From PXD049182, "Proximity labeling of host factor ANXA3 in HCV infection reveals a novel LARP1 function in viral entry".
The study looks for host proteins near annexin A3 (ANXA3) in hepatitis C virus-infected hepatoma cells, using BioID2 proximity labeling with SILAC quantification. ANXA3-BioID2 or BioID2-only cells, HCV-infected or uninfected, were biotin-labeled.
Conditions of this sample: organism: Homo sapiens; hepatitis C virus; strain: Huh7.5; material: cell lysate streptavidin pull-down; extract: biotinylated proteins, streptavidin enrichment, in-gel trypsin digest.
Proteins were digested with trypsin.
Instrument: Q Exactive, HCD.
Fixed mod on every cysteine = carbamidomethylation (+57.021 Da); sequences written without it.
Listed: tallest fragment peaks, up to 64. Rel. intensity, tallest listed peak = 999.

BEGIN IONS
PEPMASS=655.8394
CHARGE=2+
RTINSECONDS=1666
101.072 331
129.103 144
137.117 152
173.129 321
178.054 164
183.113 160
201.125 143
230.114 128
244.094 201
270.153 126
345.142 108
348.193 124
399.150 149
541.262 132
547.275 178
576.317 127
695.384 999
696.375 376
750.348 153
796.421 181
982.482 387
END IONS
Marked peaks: y2 +DK(+8) at 270.153 | y7 at 695.384 | y7++ at 348.193 | y8 +T at 796.421 | y10 +DA at 982.482 | b2 +VT at 201.125 | y1-H2O at 137.117 | y11-NH3++ at 547.275 | b2-H2O at 183.113 | a2 at 173.129 | int TQ at 230.114 | int QD at 244.094 | int TQD at 345.142 | int PGSALD at 541.262 | immonium Q at 101.072
Peptide call: VTQDATPGSALDK(+8)
Estimated confidence: 90%
Mods: a heavy SILAC label on K13
Calculated mass: 1309.6605 Da
Precursor error: +2.9 ppm
Explained intensity: 77%
Source protein: Hydroxymethylglutaryl-CoA synthase, cytoplasmic (HMGCS1, Q01581)
Residues: 388-400
Stretches of unproven order: V1-T2, D4-A5, P7-L11, D12-K13